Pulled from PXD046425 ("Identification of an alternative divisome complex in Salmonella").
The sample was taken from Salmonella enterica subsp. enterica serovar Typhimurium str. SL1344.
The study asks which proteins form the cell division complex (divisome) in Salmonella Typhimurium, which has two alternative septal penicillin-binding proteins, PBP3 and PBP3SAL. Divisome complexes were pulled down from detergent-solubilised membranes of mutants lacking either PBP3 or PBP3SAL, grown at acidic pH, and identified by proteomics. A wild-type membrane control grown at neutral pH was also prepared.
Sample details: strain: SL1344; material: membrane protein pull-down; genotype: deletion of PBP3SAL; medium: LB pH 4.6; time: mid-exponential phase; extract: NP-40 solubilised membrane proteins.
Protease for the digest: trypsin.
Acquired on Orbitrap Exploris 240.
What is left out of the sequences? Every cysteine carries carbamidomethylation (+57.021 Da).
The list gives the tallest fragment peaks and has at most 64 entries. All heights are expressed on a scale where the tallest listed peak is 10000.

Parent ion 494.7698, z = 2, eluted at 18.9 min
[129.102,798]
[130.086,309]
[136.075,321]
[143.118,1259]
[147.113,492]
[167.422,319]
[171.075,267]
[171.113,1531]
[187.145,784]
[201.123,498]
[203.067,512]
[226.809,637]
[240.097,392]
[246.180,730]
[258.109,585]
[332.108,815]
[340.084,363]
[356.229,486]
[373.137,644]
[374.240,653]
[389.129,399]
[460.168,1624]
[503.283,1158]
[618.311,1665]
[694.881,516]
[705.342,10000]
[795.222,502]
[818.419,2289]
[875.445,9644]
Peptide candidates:
1. LGISDEQVK, probability 0.99
Mods: none
Theoretical neutral mass: 987.5237 Da
Mass error: +1.4 ppm
Intensity explained: 90%
Bonds covered: 8 of 8
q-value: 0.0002
Precursor neutral mass: 987.525 Da
Identified fragments: 129.10 y1-H2O, 130.09 y1-NH3, 143.12 a2, 147.11 y1, 171.11 b2, 201.12 int. IS, 203.07 int. SD, 240.10 int. EQ-H2O, 246.18 y2, 258.11 int. EQ, 332.11 int. SDE, 356.23 y3-H2O, 373.14 int. DEQ, 374.24 y3, 460.17 int. SDEQ, 503.28 y4, 618.31 y5, 705.34 y6, 818.42 y7, 875.45 y8